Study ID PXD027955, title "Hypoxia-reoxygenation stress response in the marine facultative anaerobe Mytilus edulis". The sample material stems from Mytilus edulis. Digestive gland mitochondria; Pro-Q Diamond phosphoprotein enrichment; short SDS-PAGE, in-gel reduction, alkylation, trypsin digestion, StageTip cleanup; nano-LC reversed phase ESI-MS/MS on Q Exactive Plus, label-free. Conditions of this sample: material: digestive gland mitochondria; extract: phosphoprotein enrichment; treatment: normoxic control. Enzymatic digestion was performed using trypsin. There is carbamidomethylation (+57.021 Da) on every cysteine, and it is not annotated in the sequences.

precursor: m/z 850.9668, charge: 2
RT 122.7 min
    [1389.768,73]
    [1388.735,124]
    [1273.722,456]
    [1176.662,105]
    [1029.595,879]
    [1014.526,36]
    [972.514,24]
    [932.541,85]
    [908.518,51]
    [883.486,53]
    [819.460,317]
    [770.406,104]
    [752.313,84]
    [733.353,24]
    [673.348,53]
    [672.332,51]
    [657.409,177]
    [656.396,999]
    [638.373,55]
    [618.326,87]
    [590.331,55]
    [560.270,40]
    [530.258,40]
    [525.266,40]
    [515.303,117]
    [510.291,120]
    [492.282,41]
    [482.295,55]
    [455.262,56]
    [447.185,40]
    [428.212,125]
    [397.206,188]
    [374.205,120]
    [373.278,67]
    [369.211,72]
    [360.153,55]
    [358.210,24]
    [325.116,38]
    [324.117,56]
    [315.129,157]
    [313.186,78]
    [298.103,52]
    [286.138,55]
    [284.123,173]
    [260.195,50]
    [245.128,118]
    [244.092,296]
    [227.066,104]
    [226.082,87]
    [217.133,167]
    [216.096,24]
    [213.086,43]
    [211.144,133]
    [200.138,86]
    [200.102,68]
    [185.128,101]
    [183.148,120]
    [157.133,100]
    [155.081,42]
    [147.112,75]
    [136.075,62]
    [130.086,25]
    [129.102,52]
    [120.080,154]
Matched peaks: y1 at 147.11, y2 at 260.20, y3 at 373.28, y6 at 656.40, y7 at 819.46, y8 at 932.54, y9 at 1029.60, y9++ at 515.30, y10 at 1176.66, y11 at 1273.72, y12 at 1388.74, b2 at 185.13, b3 at 313.19, b4 at 428.21, b5 at 525.27, b6 at 672.33, y1-H2O at 129.10, y1-NH3 at 130.09, a2 at 157.13, internal PG at 155.08, internal PL-CO at 183.15, internal AQ at 200.10, internal PL at 211.14, internal DP at 213.09, internal QD-CO at 216.10, internal PF-CO at 217.13, internal QD at 244.09, internal PF at 245.13, internal PGE at 284.12, internal AQD at 315.13, internal FPL at 358.21, internal DPF at 360.15, internal PLY at 374.21, internal PGEI at 397.21, internal YPGE at 447.19, internal PFPL at 455.26, internal PGEIL at 510.29, internal PFPLY at 618.33, imm F at 120.08, imm Y at 136.08
First choice: LAQDPFPLYPGEILK [99%]
Modified residues: none | Calculated mass: 1699.9185 Da | Observed mass: 1699.919 Da